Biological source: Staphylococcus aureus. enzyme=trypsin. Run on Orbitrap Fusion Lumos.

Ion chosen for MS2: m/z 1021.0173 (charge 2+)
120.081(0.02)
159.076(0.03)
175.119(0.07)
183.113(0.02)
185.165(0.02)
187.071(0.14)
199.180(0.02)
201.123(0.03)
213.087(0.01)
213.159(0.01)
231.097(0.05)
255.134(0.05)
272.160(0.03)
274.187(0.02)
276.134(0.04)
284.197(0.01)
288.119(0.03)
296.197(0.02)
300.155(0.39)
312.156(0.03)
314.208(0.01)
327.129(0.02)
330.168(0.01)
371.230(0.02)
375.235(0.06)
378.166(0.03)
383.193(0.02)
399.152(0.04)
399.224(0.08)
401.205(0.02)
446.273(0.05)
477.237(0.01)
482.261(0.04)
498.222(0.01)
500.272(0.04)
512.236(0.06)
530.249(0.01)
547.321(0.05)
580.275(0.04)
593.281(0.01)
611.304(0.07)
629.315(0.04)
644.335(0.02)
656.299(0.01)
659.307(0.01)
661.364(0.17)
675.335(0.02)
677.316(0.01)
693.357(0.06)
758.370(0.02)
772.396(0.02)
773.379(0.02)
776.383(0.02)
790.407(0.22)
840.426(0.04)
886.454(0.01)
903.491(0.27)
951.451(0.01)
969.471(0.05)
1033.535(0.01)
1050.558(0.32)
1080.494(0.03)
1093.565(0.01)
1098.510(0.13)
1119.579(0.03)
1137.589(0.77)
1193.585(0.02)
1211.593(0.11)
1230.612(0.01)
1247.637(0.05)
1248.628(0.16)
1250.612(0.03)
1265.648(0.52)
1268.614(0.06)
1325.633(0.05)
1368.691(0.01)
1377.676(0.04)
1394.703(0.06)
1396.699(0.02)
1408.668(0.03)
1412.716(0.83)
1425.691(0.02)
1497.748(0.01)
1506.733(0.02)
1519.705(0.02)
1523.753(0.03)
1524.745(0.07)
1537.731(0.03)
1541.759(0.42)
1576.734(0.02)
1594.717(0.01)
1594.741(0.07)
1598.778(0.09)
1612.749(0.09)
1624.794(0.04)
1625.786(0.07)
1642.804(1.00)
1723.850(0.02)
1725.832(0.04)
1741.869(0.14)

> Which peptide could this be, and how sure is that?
{"DALVTEFQSFLENTATVR": "confident"}

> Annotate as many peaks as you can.
| m/z | ion |
|---|---|
| 175.119 | y1 |
| 274.187 | y2 |
| 375.235 | y3 |
| 446.273 | y4 |
| 547.321 | y5 |
| 661.364 | y6 |
| 790.407 | y7 |
| 903.491 | y8 |
| 1050.558 | y9 |
| 1137.589 | y10 |
| 1265.648 | y11 |
| 1412.716 | y12 |
| 1541.759 | y13 |
| 1642.804 | y14 |
| 1741.869 | y15 |
| 187.071 | b2 |
| 300.155 | b3 |
| 399.224 | b4 |
| 500.272 | b5 |
| 629.315 | b6 |
| 776.383 | b7 |
| 644.335 | y6-NH3 |
| 772.396 | y7-H2O |
| 773.379 | y7-NH3 |
| 1033.535 | y9-NH3 |
| 1119.579 | y10-H2O |
| 1247.637 | y11-H2O |
| 1248.628 | y11-NH3 |
| 1394.703 | y12-H2O |
| 1523.753 | y13-H2O |
| 1524.745 | y13-NH3 |
| 1624.794 | y14-H2O |
| 1625.786 | y14-NH3 |
| 482.261 | b5-H2O |
| 611.304 | b6-H2O |
| 758.370 | b7-H2O |
| 159.076 | a2 |
| 272.160 | a3 |
| 371.230 | a4 |
| 183.113 | int VT-H2O |
| 185.165 | int LV-CO |
| 201.123 | int VT |
| 213.087 | int TE-H2O |
| 213.159 | int LV |
| 231.097 | int TE |
| 276.134 | int FQ |
| 284.197 | int ALV |
| 296.197 | int LVT-H2O |
| 312.156 | int VTE-H2O |
| 314.208 | int LVT |
| 330.168 | int VTE |
| 378.166 | int TEF |
| 477.237 | int VTEF |
| 120.081 | imm F |

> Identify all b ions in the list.
b2, b3, b4, b5, b6 and b7.

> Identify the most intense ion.
m/z 1642.804 is labelled y14, which refers to the last 14 residues (TEFQSFLENTATVR), charge 1+.

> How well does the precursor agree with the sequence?
Calculated m/z 1021.0155 implies an error of +1.8 ppm.

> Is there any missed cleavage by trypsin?
No missed sites.